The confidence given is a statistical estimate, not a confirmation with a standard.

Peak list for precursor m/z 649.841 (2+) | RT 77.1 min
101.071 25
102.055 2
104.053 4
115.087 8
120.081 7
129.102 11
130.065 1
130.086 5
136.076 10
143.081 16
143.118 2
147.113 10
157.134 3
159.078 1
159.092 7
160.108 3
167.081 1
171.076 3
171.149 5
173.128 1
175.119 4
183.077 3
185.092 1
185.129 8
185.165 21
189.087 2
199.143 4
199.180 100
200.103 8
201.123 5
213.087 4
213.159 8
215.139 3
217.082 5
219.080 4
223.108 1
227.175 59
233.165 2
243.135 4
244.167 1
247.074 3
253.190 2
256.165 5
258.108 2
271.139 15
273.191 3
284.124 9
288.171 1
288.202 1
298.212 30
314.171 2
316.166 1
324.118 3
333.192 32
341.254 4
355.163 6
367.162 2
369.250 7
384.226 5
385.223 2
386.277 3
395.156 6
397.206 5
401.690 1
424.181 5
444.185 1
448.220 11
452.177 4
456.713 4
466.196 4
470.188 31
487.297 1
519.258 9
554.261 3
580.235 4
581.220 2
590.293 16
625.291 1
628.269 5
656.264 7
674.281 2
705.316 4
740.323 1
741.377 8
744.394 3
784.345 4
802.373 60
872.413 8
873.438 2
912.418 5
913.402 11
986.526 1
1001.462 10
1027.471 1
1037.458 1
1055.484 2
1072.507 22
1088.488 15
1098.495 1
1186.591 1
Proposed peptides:
1. LIAAQPDAADWK (0.99)
Modifications: none
Monoisotopic mass: 1297.6667 Da
Intensity explained: 73%
Backbone bonds with an ion: 10 of 11
Precursor neutral mass: 1297.667 Da
Explained peaks:
  101.071 imm(Q)
  115.087 int AA-CO
  129.102 y1-H2O+
  130.086 y1-NH3+
  143.081 int AA
  147.113 y1+
  157.134 int IA-CO
  159.092 imm(W)
  185.092 int PD-CO
  185.129 int IA
  199.180 a2+
  200.103 int AQ
  213.087 int PD
  227.175 b2+
  256.165 int IAA
  258.108 int DAA
  271.139 int AAQ
  284.124 int PDA
  298.212 b3+
  316.166 y2-NH3+
  333.192 y2+
  341.254 a4+
  355.163 int PDAA
  369.250 b4+
  384.226 int IAAQ
  401.690 y7++
  444.185 int AADW
  448.220 y3+
  456.713 y8-H2O++
  470.188 int PDAAD
  519.258 y4+
  590.293 y5+
  656.264 int PDAADW
  705.316 y6+
  802.373 y7+
  912.418 y8-H2O+
  913.402 y8-NH3+
  1001.462 y9+
  1055.484 y10-NH3+
  1072.507 y10+

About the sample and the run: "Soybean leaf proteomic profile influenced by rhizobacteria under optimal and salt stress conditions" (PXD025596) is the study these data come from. The sample material stems from Glycine max. Sample conditions: material: leaf; setting: growth chamber, vermiculite; time: 28 days after planting. Enzymatic digestion was performed using trypsin. Acquisition instrument: Q Exactive HF.